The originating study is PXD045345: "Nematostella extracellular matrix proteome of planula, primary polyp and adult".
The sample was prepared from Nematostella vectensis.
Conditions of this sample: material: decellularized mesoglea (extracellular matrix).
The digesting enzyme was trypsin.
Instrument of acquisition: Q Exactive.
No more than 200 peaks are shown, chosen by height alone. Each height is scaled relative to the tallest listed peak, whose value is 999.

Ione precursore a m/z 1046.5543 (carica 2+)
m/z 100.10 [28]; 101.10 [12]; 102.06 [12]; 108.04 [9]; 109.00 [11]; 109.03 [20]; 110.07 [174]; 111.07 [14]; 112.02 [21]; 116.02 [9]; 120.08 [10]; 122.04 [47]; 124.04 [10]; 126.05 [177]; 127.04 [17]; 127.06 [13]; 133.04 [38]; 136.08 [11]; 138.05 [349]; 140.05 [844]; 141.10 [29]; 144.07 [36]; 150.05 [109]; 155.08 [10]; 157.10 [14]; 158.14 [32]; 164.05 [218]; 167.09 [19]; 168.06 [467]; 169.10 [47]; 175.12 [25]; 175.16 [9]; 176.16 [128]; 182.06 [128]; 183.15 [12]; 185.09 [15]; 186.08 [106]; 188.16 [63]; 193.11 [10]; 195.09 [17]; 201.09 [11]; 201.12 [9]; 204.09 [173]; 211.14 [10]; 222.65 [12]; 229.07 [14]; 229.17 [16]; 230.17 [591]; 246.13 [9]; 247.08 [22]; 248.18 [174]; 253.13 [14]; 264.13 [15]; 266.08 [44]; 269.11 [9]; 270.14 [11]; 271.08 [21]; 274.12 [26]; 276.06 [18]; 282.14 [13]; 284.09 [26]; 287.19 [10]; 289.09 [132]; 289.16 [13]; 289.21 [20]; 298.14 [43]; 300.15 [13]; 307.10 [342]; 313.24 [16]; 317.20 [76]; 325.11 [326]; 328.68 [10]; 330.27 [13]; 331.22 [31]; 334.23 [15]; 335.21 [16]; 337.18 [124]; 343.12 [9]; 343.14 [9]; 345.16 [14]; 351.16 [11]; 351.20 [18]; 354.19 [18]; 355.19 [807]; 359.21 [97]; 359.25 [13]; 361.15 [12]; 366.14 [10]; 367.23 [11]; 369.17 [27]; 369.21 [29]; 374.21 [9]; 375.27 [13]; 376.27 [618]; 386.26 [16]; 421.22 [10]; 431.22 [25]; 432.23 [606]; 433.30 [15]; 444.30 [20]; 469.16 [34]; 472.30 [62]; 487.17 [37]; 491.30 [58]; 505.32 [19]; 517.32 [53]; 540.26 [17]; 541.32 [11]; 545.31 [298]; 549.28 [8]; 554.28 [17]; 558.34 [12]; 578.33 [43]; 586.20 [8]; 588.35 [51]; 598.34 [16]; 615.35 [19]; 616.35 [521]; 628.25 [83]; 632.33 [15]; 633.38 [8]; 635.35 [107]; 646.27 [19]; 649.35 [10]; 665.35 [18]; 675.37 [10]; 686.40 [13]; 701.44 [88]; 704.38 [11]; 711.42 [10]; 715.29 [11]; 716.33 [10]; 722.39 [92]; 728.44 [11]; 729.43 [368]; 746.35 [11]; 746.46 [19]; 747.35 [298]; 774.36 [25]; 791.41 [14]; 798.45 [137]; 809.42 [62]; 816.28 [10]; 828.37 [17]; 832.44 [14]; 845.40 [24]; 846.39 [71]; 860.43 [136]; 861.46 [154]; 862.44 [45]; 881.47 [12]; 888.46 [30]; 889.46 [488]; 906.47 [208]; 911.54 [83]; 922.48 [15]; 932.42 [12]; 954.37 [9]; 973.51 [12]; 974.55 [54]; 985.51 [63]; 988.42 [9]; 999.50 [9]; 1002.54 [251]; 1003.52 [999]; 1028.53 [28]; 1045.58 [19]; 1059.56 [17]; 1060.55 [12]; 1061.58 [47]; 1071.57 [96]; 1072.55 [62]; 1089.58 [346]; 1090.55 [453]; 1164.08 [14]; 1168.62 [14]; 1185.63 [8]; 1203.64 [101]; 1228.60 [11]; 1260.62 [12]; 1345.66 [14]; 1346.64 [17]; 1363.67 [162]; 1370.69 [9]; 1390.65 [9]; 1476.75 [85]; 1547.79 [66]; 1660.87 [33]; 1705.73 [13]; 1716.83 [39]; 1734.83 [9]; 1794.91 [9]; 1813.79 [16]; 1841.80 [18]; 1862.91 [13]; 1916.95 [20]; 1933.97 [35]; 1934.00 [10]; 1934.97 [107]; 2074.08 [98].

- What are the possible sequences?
  (tmt)-SDIALC(cam)ISPPSSGSDK(tmt)
Estimated confidence: 0.99
Competing matches: -

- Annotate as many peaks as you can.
  y1 = 376.27, y2 = 491.30, y3 = 578.33, y4 = 635.35, y5 = 722.39, y6 = 809.42, y7 = 906.47, y8 = 1003.52, y9 = 1090.55, y10 = 1203.64, y11 = 1363.67, y12 = 1476.75, y13 = 1547.79, y14 = 1660.87, y15^2+ = 888.46, b1 = 317.20, b2 = 432.23, b3 = 545.31, b4 = 616.35, b5 = 729.43, b6 = 889.46, b7 = 1002.54, b8 = 1089.58, b15 = 1716.83, y1-17 = 359.25, y5-18 = 704.38, y6-18 = 791.41, y8-18 = 985.51, y9-18 = 1072.55, y10-18 = 1185.63, y11-18 = 1345.66, y11-17 = 1346.64, b4-18 = 598.34, b5-18 = 711.42, b8-18 = 1071.57, b9-18 = 1168.62, a1 = 289.21, a3 = 517.32, a4 = 588.35, a5 = 701.44, a6 = 861.46, a7 = 974.55, a8 = 1061.58, internal SP-28 = 157.10, internal SP = 185.09, internal IS = 201.12, internal LC(cam)-28 = 246.13, internal SPP-18 = 264.13, internal LC(cam) = 274.12, internal SPP = 282.14, internal DIA = 300.15, internal C(cam)IS-18 = 343.14, internal ALC(cam) = 345.16, internal C(cam)IS = 361.15, internal SPPS = 369.17, imm C(cam) = 133.04, tag ion = 230.17

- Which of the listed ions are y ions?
  y1, y2, y3, y4, y5, y6, y7, y8, y9, y10, y11, y12, y13, y14 and y15.

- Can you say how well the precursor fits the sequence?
  Taking 1046.5535 as the calculated m/z, the error equals +0.8 ppm.

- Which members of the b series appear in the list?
  b1, b2, b3, b4, b5, b6, b7, b8 and b15.